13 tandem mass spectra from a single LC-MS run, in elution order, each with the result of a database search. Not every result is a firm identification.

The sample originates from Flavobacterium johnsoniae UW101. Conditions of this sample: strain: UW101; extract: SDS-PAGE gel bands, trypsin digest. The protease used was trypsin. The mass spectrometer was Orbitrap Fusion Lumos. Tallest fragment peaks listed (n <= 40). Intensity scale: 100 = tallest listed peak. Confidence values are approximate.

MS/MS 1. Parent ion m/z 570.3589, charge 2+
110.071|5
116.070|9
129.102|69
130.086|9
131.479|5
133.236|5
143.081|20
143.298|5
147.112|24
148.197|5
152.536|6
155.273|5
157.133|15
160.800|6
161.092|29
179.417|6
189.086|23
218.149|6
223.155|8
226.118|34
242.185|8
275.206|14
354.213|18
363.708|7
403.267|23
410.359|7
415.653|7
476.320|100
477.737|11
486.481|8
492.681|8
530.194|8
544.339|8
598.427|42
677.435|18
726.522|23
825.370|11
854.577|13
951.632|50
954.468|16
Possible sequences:
  STPQKPILKK - 98%
Precursor mass error: -3.6 ppm
Matched intensity: 68%
Species: Flavobacterium johnsoniae
Neutral mass: 1138.703 Da
Order not fixed by the main ion series: S1-T2, P6-L8
Annotated peaks:
110.071|5 n/a
116.070|9 n/a
129.102|69 y1-H2O
130.086|9 y1-NH3
131.479|5 n/a
133.236|5 n/a
143.081|20 n/a
143.298|5 n/a
147.112|24 y1
148.197|5 n/a
152.536|6 n/a
155.273|5 n/a
157.133|15 n/a
160.800|6 n/a
161.092|29 a2
179.417|6 n/a
189.086|23 b2
218.149|6 n/a
223.155|8 n/a
226.118|34 internal PQ
242.185|8 internal LK
275.206|14 y2
354.213|18 internal PQK
363.708|7 n/a
403.267|23 n/a
410.359|7 n/a
415.653|7 n/a
476.320|100 y8^2+
477.737|11 n/a
486.481|8 n/a
492.681|8 n/a
530.194|8 n/a
544.339|8 n/a
598.427|42 y5
677.435|18 internal PQKPIL
726.522|23 y6
825.370|11 n/a
854.577|13 y7
951.632|50 y8
954.468|16 n/a

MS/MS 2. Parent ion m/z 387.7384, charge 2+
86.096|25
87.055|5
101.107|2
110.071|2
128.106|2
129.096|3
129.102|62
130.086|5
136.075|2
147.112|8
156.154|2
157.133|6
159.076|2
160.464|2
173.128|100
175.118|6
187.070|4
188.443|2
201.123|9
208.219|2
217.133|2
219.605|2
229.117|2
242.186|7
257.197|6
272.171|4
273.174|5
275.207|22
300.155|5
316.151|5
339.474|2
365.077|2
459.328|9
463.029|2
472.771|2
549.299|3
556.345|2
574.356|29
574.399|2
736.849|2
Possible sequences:
  SLDAIKK - 45%
Neutral mass: 773.462 Da
Annotated peaks:
86.096|25 L/I immonium
87.055|5 n/a
101.107|2 K immonium
110.071|2 n/a
128.106|2 n/a
129.096|3 n/a
129.102|62 y1-H2O
130.086|5 y1-NH3
136.075|2 n/a
147.112|8 y1
156.154|2 n/a
157.133|6 n/a
159.076|2 internal DA-CO
160.464|2 n/a
173.128|100 a2
175.118|6 n/a
187.070|4 internal DA
188.443|2 n/a
201.123|9 b2
208.219|2 n/a
217.133|2 n/a
219.605|2 n/a
229.117|2 internal LD
242.186|7 internal IK
257.197|6 y2-H2O
272.171|4 n/a
273.174|5 n/a
275.207|22 y2
300.155|5 internal LDA
316.151|5 b3
339.474|2 n/a
365.077|2 n/a
459.328|9 y4
463.029|2 n/a
472.771|2 n/a
549.299|3 n/a
556.345|2 y5-H2O
574.356|29 y5
574.399|2 n/a
736.849|2 n/a

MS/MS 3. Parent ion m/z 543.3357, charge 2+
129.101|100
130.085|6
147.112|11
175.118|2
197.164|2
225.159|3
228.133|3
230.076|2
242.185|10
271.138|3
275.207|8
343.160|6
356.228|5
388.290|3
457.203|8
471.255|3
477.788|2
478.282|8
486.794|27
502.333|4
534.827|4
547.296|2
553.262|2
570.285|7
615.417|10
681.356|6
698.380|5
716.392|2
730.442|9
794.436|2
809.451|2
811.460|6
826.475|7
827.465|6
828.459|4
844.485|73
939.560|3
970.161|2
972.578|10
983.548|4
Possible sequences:
  LKEREGIIK - 30%
  KLEREGIIK - 20%
Two adjacent residues could be the other way round.
Neutral mass: 1084.657 Da
Annotated peaks (top candidate):
129.101|100 y1-H2O
130.085|6 y1-NH3
147.112|11 y1
175.118|2 n/a
197.164|2 n/a
225.159|3 b2-NH3
228.133|3 n/a
230.076|2 n/a
242.185|10 b2
271.138|3 n/a
275.207|8 n/a
343.160|6 n/a
356.228|5 n/a
388.290|3 n/a
457.203|8 n/a
471.255|3 n/a
477.788|2 y8-H2O^2+
478.282|8 y8-NH3^2+
486.794|27 y8^2+
502.333|4 n/a
534.827|4 parent-NH3^2+
547.296|2 n/a
553.262|2 n/a
570.285|7 n/a
615.417|10 n/a
681.356|6 n/a
698.380|5 n/a
716.392|2 n/a
730.442|9 n/a
794.436|2 n/a
809.451|2 b7-NH3
811.460|6 n/a
826.475|7 b7
827.465|6 y7-NH3
828.459|4 n/a
844.485|73 y7
939.560|3 b8
970.161|2 n/a
972.578|10 y8
983.548|4 n/a

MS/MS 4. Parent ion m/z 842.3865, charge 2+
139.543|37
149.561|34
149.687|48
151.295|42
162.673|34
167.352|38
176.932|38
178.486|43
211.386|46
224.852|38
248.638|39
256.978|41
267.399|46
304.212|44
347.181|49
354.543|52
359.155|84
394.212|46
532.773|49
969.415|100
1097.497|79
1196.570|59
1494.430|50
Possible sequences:
  DKDEVKDYTAENEK - 80%
Neutral mass: 1682.758 Da
Annotated peaks:
139.543|37 n/a
149.561|34 n/a
149.687|48 n/a
151.295|42 n/a
162.673|34 n/a
167.352|38 n/a
176.932|38 n/a
178.486|43 n/a
211.386|46 n/a
224.852|38 n/a
248.638|39 n/a
256.978|41 n/a
267.399|46 n/a
304.212|44 n/a
347.181|49 n/a
354.543|52 n/a
359.155|84 b3
394.212|46 n/a
532.773|49 n/a
969.415|100 y8
1097.497|79 y9
1196.570|59 y10
1494.430|50 n/a

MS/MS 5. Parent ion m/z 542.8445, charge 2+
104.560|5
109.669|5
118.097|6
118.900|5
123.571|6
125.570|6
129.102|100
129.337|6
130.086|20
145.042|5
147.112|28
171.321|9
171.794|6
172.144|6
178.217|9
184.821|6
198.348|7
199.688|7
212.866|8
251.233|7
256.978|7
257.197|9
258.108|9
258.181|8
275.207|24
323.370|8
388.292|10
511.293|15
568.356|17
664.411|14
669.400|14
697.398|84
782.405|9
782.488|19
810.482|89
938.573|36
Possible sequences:
  RLIANELKK - 80%
Neutral mass: 1083.674 Da
Annotated peaks:
104.560|5 n/a
109.669|5 n/a
118.097|6 n/a
118.900|5 n/a
123.571|6 n/a
125.570|6 n/a
129.102|100 y1-H2O
129.337|6 n/a
130.086|20 y1-NH3
145.042|5 n/a
147.112|28 y1
171.321|9 n/a
171.794|6 n/a
172.144|6 n/a
178.217|9 n/a
184.821|6 n/a
198.348|7 n/a
199.688|7 n/a
212.866|8 n/a
251.233|7 n/a
256.978|7 n/a
257.197|9 y2-H2O
258.108|9 n/a
258.181|8 y2-NH3
275.207|24 y2
323.370|8 n/a
388.292|10 y3
511.293|15 n/a
568.356|17 b5
664.411|14 n/a
669.400|14 a6
697.398|84 b6
782.405|9 n/a
782.488|19 a7
810.482|89 b7
938.573|36 b8

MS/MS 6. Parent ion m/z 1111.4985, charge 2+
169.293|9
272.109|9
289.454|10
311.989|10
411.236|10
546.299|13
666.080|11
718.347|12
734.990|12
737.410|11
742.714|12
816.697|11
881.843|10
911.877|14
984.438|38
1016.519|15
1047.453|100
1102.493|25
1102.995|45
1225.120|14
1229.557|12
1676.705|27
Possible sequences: no peptide assigned
Neutral mass: 2220.982 Da

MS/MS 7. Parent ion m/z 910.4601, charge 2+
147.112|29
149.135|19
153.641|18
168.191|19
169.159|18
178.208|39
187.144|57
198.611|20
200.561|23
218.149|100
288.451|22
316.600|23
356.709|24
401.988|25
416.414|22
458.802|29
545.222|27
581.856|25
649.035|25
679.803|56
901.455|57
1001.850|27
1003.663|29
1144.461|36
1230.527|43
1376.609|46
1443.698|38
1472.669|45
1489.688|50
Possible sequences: no confident match
Neutral mass: 1818.906 Da

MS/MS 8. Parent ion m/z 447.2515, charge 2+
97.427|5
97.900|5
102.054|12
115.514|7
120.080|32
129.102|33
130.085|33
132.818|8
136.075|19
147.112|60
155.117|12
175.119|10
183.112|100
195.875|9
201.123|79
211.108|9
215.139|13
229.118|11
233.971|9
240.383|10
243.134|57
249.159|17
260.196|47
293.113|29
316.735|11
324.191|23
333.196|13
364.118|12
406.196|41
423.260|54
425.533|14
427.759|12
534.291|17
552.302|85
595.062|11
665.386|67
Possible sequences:
  EVLEYIK - 70%
  EVLEYLK - 20%
Mass alone cannot separate the I and L versions.
Neutral mass: 892.488 Da
Annotated peaks (top candidate):
97.427|5 n/a
97.900|5 n/a
102.054|12 a1
115.514|7 n/a
120.080|32 n/a
129.102|33 y1-H2O
130.085|33 y1-NH3
132.818|8 n/a
136.075|19 Y immonium
147.112|60 y1
155.117|12 n/a
175.119|10 n/a
183.112|100 n/a
195.875|9 n/a
201.123|79 a2
211.108|9 b2-H2O
215.139|13 internal LE-CO
229.118|11 b2
233.971|9 n/a
240.383|10 n/a
243.134|57 internal LE
249.159|17 n/a
260.196|47 y2
293.113|29 internal EY
316.735|11 n/a
324.191|23 b3-H2O
333.196|13 y5^2+
364.118|12 n/a
406.196|41 internal LEY
423.260|54 y3
425.533|14 n/a
427.759|12 n/a
534.291|17 y4-H2O
552.302|85 y4
595.062|11 n/a
665.386|67 y5

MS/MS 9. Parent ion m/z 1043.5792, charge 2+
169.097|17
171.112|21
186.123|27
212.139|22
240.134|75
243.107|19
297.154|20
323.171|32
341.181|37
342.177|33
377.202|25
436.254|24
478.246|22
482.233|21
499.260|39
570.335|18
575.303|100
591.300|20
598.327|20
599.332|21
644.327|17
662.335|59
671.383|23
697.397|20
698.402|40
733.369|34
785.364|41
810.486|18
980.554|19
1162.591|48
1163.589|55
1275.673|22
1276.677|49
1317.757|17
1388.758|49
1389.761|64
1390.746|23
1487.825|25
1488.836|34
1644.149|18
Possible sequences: no confident match
Neutral mass: 2085.144 Da

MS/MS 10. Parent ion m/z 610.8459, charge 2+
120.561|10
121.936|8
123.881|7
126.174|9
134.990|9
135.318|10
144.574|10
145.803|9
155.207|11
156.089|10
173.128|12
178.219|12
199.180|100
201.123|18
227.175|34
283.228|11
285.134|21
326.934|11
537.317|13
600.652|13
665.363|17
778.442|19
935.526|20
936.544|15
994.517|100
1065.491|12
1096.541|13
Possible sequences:
  LITDLNQLYK - 70%
Neutral mass: 1219.677 Da
Annotated peaks:
120.561|10 n/a
121.936|8 n/a
123.881|7 n/a
126.174|9 n/a
134.990|9 n/a
135.318|10 n/a
144.574|10 n/a
145.803|9 n/a
155.207|11 n/a
156.089|10 n/a
173.128|12 n/a
178.219|12 n/a
199.180|100 a2
201.123|18 n/a
227.175|34 b2
283.228|11 n/a
285.134|21 n/a
326.934|11 n/a
537.317|13 n/a
600.652|13 n/a
665.363|17 y5
778.442|19 y6
935.526|20 n/a
936.544|15 n/a
994.517|100 y8
1065.491|12 n/a
1096.541|13 n/a

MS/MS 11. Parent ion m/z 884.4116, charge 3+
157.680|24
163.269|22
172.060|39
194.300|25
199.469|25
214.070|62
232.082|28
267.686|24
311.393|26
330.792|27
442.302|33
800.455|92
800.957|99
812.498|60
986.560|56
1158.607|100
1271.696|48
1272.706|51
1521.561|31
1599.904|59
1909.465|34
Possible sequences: unassigned
Neutral mass: 2650.213 Da

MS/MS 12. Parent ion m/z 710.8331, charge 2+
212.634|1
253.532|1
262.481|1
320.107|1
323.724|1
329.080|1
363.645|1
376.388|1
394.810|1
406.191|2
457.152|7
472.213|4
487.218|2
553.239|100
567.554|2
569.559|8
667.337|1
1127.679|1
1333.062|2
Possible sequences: no confident match
Neutral mass: 1419.652 Da

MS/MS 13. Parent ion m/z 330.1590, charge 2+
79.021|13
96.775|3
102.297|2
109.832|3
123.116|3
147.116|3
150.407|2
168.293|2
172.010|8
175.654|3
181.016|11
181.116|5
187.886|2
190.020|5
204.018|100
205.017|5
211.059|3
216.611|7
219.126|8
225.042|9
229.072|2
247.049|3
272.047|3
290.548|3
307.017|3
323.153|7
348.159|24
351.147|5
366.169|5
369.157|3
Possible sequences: none found
Neutral mass: 658.303 Da